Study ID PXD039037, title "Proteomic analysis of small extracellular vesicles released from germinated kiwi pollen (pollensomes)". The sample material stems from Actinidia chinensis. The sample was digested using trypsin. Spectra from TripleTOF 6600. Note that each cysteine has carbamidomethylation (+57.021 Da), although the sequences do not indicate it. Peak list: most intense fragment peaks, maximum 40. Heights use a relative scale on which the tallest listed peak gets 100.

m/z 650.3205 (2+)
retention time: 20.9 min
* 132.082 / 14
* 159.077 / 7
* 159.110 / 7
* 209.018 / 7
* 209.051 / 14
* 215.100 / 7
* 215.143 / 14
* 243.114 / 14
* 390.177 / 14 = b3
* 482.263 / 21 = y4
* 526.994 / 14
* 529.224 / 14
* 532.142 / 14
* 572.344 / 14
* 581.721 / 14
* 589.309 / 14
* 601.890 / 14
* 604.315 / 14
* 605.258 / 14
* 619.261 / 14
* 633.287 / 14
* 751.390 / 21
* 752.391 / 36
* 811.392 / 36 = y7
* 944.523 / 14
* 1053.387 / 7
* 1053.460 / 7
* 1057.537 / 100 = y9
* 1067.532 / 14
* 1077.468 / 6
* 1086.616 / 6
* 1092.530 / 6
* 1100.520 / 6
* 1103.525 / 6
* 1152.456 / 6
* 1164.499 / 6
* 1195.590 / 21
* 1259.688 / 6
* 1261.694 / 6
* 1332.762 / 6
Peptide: NQFVNQSTYAK [good]
Chemical formula: C57H86N16O19 | Theoretical neutral mass: 1298.6255 Da | Share of listed intensity explained: 29% | From protein: Diacylglycerol kinase (CEY00_Acc19034, A0A2R6QCD2) | Protein positions: 259-269 | Precursor neutral mass: 1298.626 Da | Stretches of unproven order: N1-Q2, N5-S7, T8-K11